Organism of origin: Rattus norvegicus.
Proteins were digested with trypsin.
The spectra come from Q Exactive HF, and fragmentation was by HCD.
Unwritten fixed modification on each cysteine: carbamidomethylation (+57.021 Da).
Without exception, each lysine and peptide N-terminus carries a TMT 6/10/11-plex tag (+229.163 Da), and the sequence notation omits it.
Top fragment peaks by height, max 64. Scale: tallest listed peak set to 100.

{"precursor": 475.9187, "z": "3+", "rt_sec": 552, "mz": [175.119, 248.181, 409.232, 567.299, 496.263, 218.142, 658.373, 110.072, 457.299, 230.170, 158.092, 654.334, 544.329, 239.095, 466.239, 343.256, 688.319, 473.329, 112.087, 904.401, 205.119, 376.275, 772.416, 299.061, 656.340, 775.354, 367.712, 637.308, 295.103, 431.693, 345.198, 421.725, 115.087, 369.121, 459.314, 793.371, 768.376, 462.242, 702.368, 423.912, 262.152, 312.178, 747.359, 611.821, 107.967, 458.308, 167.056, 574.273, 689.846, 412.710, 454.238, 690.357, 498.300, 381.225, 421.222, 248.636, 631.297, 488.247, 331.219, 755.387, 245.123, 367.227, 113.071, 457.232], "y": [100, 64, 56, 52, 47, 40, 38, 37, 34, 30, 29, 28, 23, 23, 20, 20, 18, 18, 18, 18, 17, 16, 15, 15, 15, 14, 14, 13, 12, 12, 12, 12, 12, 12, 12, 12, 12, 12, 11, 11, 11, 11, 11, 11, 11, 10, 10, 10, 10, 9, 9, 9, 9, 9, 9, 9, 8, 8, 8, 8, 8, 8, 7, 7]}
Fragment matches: y(1) = 175.119, y(3) = 409.232, y(5) = 567.299, y(4) = 496.263, b(4) = 658.373, immonium H = 110.072, b(2) = 457.299, whole tag = 230.170, y(1)-NH3 = 158.092, y(6) = 654.334, b(3) = 544.329, b(1) = 343.256, immonium R-NH3 = 112.087, y(3)^2+ = 205.119, b(5) = 772.416, y(6)-NH3 = 637.308, y(7) = 768.376, y(2) = 312.178, y(4)^2+ = 248.636, b(5)-NH3 = 755.387
Suggested sequence: LNSNNSASPHR (99%)
Modifications: only the fixed ones
Formula: C55[13C]4H97N20[15N]O20
Calculated mass: 1424.7323 Da
Matched intensity: 50%
Precursor neutral mass: 1424.734 Da